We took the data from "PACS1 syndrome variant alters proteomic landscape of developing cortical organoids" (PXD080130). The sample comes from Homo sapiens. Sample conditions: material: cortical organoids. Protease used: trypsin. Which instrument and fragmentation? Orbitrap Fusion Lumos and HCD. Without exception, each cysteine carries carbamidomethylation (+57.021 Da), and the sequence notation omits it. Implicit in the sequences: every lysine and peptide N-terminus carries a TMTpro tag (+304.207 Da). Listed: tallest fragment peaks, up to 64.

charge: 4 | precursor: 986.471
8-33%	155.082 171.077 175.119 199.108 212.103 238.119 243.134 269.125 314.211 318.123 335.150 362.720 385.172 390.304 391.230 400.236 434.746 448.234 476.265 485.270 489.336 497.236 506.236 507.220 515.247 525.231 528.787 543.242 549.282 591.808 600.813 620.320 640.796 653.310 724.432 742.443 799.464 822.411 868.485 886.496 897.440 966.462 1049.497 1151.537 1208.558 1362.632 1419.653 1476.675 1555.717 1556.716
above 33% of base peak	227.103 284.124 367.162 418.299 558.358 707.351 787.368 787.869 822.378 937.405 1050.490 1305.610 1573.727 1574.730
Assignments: 1574.73: y16 isotope | 558.36: b3-H3PO4 | 707.35: y6 | 1573.73: y16 | 822.38: y7 | 937.41: y8 | 418.30: b1 | 1050.49: y9 | 227.10: int PE | 787.87: y16++ isotope | 284.12: int PEG | 1305.61: y12 | 787.37: y16++ | 489.34: b2 | 335.15: y2 | 385.17: int PEGT | 269.13: int PGGG | 549.28: y4 | 966.46: b7-H2O | 897.44: b6 | 199.11: int PE-CO | 799.46: b6-H3PO4 | 318.12: y2-NH3 | 212.10: int PGG | 1476.68: y15 | 1151.54: y10 | 1208.56: y11 | 175.12: y1 | 620.32: y5 | 886.50: b7-H3PO4 | 822.41: b5-H2O | 1556.72: y16-H2O isotope | 742.44: b5-H3PO4 | 448.23: y3 | 155.08: int PG | 1362.63: y13 | 653.31: y12++ | 390.30: a1 | 1419.65: y14 | 543.24: int PEGTSA | 243.13: int LE | 1555.72: y16-H2O
Ranked matches:
1. LAS(ph)PSGSTSSGLEVVAPEGTSAPGGGPGTLDDSATICR	99%
Calculated monoisotopic mass: 3941.8526 Da
Share of listed intensity explained: 77%
Protein: Transcription intermediary factor 1-beta (TRIM28, Q13263)
Protein positions: 592-629
Organism: Homo sapiens
Precursor neutral mass: 3941.855 Da